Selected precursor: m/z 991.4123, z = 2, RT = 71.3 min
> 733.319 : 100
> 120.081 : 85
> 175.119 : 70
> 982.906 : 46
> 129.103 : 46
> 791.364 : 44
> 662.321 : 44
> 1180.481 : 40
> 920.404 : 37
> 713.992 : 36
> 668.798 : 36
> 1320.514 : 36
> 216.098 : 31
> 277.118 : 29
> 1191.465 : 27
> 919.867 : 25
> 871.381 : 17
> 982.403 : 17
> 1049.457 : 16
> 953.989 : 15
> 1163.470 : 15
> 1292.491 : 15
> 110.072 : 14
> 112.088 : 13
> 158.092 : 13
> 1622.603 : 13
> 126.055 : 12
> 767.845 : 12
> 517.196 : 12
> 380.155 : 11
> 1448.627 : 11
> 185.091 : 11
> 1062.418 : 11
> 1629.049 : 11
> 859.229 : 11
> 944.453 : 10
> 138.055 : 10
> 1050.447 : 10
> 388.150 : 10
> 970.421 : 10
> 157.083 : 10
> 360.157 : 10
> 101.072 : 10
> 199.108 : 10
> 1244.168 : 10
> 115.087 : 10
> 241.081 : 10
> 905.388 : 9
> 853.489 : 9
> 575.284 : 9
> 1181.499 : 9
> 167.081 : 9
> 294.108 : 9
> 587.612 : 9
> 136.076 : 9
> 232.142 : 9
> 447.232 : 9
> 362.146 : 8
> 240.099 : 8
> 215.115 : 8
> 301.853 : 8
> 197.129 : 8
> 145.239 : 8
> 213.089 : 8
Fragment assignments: 175.119 (y1); 232.142 (y2); 447.232 (y4); 575.284 (y5); 662.321 (y6); 791.364 (y7); 920.404 (y8); 1049.457 (y9); 1180.481 (y10); 668.798 (y11++); 733.319 (y12++); 871.381 (y14++); 241.081 (b2); 388.150 (b3); 517.196 (b4); 1062.418 (b8); 1191.465 (b9); 1320.514 (b10); 1622.603 (b13); 158.092 (y1-NH3); 215.115 (y2-NH3); 1163.470 (y10-NH3); 1448.627 (y12-NH3); 213.089 (a2); 360.157 (a3); 982.403 (p-H2O++); 982.906 (p-NH3++); 216.098 (int(SQ)); 277.118 (int(EF)); 101.072 (imm. Q); 112.088 (imm. R-NH3); 120.081 (imm. F)
Best candidate: (-17.03)-QEFEERMEEESQSQGR
Confidence: 0.99
Mods: cyclisation to pyroglutamate on the N-terminus; Elemental formula: C79H120N24O34S; Share of listed intensity explained: 68%; Bonds covered: 14 of 15; From protein: Structural maintenance of chromosomes protein 1A (SMC1A, Q14683); Organism: Homo sapiens; Neutral mass: 1980.810 Da; Residues whose order the peaks leave open: Q1-E2

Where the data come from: Taxonomy: Homo sapiens. Nuclear protein extracts of untreated PBMCs, split into four fractions, digested and analysed by LC-MS/MS on a Q Exactive high-resolution mass spectrometer. The sample: material: peripheral blood mononuclear cells; treatment: untreated control; extract: nuclear proteins; method: Q Exactive LC-MS/MS. Digestion: trypsin. MS2 fragmentation method: HCD.